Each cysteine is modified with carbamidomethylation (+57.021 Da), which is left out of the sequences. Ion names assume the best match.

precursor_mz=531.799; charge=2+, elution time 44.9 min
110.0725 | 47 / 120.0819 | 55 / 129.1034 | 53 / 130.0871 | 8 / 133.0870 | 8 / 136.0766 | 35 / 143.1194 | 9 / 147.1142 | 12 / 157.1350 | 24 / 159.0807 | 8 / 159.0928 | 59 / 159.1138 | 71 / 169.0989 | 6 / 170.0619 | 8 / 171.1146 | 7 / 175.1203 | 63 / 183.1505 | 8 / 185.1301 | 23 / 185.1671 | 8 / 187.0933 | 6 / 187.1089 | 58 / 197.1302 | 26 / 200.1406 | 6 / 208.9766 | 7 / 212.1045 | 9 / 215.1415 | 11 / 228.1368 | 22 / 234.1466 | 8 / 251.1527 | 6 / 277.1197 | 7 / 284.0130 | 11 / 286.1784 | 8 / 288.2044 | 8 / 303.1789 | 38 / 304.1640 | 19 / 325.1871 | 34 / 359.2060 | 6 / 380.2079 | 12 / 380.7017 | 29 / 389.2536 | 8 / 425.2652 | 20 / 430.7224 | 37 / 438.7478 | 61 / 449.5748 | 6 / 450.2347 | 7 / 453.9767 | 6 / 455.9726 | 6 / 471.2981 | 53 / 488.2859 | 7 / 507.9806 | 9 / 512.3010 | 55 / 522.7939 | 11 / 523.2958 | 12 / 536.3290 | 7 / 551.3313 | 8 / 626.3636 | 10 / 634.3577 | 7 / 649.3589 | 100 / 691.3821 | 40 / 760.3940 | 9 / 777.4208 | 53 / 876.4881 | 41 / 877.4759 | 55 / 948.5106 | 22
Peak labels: y1 +R (175.12) | y2 +L (288.20) | y3 +H (425.27) | y4 +S (512.30) | y5 +H (649.36) | y5^2 (325.19) | y6 +Q (777.42) | y7 +V (876.49) | y7^2 (438.75) | y8^2 +V (488.29) | b2 +SV (187.11) | b3 +V (286.18) | y6-NH3 (760.39) | y6-H2O^2 (380.21) | y6-NH3^2 (380.70) | b2-H2O (169.10) | a2 (159.11) | precursor-H2O^2 (522.79) | internal-VQ-CO (200.14) | internal-VQ (228.14) | internal-HL (251.15) | imm. H (110.07) | precursor-H2O^2 13C (523.30)
Peptide call: SVVQHSHLR
Estimated confidence: 99%
Also possible: nothing close
Modified residues: none; Chemical formula: C45H75N17O13; Calculated mass: 1061.5730 Da; Intensity explained: 49%; Cleavages seen: 8 of 8; Protein: BTB/POZ domain-containing protein KCTD3 (KCTD3, Q9Y597); Residues the ladder does not order: none

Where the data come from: Origin (species): Homo sapiens. The data were collected using HCD fragmentation.